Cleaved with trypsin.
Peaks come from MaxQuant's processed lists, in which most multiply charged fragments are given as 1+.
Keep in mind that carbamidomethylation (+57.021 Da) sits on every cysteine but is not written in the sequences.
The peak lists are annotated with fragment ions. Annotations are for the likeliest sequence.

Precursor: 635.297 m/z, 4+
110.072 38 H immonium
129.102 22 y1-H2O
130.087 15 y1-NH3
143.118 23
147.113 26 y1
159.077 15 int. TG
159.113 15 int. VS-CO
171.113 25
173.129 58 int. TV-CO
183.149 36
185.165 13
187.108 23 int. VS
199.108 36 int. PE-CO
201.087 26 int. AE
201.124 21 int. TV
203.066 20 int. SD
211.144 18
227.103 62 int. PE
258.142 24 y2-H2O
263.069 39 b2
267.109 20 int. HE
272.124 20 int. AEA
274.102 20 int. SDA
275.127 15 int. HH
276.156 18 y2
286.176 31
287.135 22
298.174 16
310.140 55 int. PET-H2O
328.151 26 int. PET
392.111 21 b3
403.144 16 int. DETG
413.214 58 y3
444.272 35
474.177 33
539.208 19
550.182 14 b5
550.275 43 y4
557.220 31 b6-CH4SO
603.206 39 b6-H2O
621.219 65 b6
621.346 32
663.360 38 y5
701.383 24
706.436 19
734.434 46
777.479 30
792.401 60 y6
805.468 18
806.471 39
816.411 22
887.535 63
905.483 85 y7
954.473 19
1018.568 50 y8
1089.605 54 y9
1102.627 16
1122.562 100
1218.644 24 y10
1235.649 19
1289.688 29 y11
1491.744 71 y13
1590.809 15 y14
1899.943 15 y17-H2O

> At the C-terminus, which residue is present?
Lysine (K)

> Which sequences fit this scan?
- M[+15.9949]DETGAPETVSDAEALLELHHEK - 99%

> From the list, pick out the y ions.
y1, y2, y3, y4, y5, y6, y7, y8, y9, y10, y11, y13 and y14.